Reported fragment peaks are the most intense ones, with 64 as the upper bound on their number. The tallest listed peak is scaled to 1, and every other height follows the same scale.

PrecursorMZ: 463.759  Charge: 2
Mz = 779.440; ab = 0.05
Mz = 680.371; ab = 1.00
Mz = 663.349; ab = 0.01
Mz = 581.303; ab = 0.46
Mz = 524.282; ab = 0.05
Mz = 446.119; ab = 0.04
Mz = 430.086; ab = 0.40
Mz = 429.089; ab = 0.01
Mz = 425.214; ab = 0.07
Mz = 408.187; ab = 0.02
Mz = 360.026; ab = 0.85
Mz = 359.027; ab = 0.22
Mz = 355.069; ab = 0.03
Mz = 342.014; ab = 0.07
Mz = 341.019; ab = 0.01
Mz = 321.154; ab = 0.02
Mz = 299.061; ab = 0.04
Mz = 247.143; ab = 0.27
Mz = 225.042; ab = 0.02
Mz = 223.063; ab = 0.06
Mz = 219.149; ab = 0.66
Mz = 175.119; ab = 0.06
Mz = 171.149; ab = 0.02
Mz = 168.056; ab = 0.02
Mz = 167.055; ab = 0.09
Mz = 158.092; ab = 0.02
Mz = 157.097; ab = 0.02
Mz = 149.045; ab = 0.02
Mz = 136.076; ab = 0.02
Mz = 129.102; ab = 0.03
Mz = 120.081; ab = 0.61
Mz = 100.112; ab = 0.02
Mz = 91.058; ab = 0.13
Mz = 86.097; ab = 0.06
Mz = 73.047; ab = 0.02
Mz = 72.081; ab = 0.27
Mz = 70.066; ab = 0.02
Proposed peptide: FVVGVSYR
Confidence in the match: confident, 99%
Alternative assignments: none in contention
Mods: none
Molecular formula: C44H67N11O11
Share of listed intensity explained: 63%
Cleavages seen: 6 of 7
Stretches of unproven order: S6-Y7
Peak assignments: 680.37 y6, 219.15 a2, 120.08 imm(F), 581.30 y5, 72.08 imm(V), 247.14 b2, 425.21 y3, 175.12 y1, 524.28 y4, 779.44 y7, 129.10 int VG-CO, 136.08 imm(Y), 408.19 y3-NH3, 321.15 y2-NH3, 157.10 int VG, 158.09 y1-NH3, 663.35 y6-NH3

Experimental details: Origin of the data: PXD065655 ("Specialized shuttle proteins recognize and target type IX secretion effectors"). Sample organism: Flavobacterium johnsoniae. Conditions of this sample: strain: CJ1827 (streptomycin-resistant derivative of ATCC 17061); material: cell lysate; medium: Casitone Yeast Extract (CYE); extract: anti-GFP co-immunoprecipitation after DSSO cross-linking. Protease used: trypsin. Acquisition was done on Q Exactive Plus. Fragments with a clear isotope pattern were recalculated as singly charged ions.